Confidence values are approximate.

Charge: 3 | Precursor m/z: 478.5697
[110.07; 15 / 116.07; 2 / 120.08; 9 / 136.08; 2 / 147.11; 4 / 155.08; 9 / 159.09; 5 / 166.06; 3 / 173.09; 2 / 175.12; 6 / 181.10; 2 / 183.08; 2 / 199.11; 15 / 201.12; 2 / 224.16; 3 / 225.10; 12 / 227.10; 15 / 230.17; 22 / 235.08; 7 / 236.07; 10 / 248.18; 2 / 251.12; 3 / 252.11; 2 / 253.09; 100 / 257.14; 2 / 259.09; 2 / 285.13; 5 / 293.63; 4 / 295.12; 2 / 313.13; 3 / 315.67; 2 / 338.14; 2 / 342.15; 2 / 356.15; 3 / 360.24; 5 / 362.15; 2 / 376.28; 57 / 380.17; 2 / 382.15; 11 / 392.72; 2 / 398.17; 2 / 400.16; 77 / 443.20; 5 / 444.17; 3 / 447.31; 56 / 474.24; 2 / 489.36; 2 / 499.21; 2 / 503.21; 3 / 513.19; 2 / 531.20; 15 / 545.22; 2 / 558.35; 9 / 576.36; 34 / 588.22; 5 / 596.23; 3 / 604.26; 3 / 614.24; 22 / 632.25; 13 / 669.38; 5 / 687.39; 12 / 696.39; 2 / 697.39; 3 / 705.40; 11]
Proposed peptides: {"DHFMTPEEAK[TMT6plex]": 0.99}
Modifications: a TMT 6/10/11-plex tag on K10 | Chemical formula: C60[13C]4H97N14[15N]O20S | Precursor error: +0.9 ppm | Explained intensity: 83% | Bonds covered: 8 of 9
Peak annotations:
110.07  imm H
120.08  imm F
181.10  internal TP-H2O
199.11  internal TP
224.16  y2^2+
225.10  a2
227.10  internal PE
230.17  whole tag
235.08  b2-H2O
253.09  b2
257.14  internal HF-CO
259.09  internal EE
285.13  internal HF
356.15  b6-H2O^2+
362.15  internal FMT-H2O
376.28  y1
380.17  internal FMT
382.15  b3-H2O
392.72  y5-H2O^2+
400.16  b3
447.31  y2
503.21  a4
513.19  b4-H2O
531.20  b4
558.35  y3-H2O
576.36  y3
604.26  a5
614.24  b5-H2O
632.25  b5
687.39  y4-H2O
705.40  y4

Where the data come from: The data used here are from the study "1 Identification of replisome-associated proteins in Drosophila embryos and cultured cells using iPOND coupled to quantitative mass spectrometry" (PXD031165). Organism: Drosophila melanogaster. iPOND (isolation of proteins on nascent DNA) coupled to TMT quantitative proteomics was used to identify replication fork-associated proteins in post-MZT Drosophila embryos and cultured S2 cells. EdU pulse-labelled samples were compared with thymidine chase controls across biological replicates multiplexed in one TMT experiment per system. Proteolysis: trypsin. MS2 fragmentation method: HCD.